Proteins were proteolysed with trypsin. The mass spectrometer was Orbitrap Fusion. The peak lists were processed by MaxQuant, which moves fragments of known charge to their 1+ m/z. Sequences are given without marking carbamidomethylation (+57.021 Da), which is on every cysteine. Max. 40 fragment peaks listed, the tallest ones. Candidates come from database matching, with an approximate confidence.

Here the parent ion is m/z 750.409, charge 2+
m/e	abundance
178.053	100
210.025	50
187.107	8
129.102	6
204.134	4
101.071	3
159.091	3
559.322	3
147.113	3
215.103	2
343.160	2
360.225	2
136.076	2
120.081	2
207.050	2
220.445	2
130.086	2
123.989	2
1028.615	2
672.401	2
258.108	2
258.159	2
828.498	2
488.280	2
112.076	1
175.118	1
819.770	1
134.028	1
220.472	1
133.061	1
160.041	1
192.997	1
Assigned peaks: Q immonium = 101.071 | y1-H2O = 129.102 | y1-NH3 = 130.086 | y1 = 147.113 | a2 = 187.107 | y2 = 204.134 | b2 = 215.103 | b3 = 343.160 | y4 = 360.225 | y5 = 488.280 | y6 = 559.322 | y7 = 672.401 | y8 = 828.498 | y10 = 1028.615
Top hit: DVQESLRLAQGVGK
P(correct): 0.99
Monoisotopic mass: 1498.8104 Da
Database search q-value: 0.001
Precursor neutral mass: 1498.803 Da
Residues whose order the peaks leave open: D1-V2, S5-L6, G11-V12